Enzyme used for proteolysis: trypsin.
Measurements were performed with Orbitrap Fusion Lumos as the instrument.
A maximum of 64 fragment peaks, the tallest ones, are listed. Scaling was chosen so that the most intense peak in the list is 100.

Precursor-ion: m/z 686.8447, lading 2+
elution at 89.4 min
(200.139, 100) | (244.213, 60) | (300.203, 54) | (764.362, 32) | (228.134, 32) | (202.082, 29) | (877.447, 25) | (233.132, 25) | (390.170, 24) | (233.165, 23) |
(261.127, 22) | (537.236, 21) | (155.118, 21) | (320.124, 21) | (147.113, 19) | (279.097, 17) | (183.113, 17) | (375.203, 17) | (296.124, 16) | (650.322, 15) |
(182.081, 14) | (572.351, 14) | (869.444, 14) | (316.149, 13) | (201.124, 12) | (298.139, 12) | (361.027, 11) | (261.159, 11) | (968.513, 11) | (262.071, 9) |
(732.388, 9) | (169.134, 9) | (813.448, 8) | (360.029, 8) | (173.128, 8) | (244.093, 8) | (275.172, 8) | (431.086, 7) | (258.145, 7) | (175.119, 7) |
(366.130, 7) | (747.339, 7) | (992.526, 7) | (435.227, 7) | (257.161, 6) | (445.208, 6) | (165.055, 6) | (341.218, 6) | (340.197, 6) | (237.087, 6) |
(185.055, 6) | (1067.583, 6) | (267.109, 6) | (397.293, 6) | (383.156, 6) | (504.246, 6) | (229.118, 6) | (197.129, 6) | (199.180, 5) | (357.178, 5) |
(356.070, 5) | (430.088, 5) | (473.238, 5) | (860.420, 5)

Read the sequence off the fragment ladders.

The precursor's neutral mass is 1371.675 Da, given m/z 686.8447 and charge 2+.

We read the y series from the C-terminus, starting from water plus a proton (19.018):
y1 182.081: +163.063 = Y
y2 296.124: +114.043 = N
y3 383.156: +87.032 = S
Step from the last y ion to MH+: 989.53 = an unassigned stretch

Stepping through the b ions from the N-terminus, beginning from a proton (1.007):
b2 261.127: +260.120 = a gap that may be L/I + M(+15.99), or P + Y (this step gives no order)
b3 390.170: +129.043 = E
b4 537.236: +147.066 = F
b5 650.322: +113.086 = L/I
b6 764.362: +114.040 = N
b7 877.447: +113.085 = L/I

From b 877.447, y 383.156 and the neutral mass: 113.09 = L/I

Together the steps give (260.120 Da)EFLNLLSNY, with each open stretch written as its mass. Read L as L or I.

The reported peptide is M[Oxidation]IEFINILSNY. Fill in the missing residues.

The gap of 260.120 is M[Oxidation]I, calculated 260.119.
Total: 1371.674 Da calculated, 1371.675 Da from the precursor.

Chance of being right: 0.99
Annotation: y1+ (182.081), b2-CH4SO+ (197.129), a2+ (233.132), b2+ (261.127), y2-NH3+ (279.097), y2+ (296.124), int(INI) (341.218), y3-NH3+ (366.130), int(FIN) (375.203), y3+ (383.156), b3+ (390.170), b4-CH4SO+ (473.238), int(EFIN) (504.246), b4+ (537.236), b5+ (650.322), b6-NH3+ (747.339), b6+ (764.362), b7-CH4SO+ (813.448), b7-NH3+ (860.420), b7+ (877.447)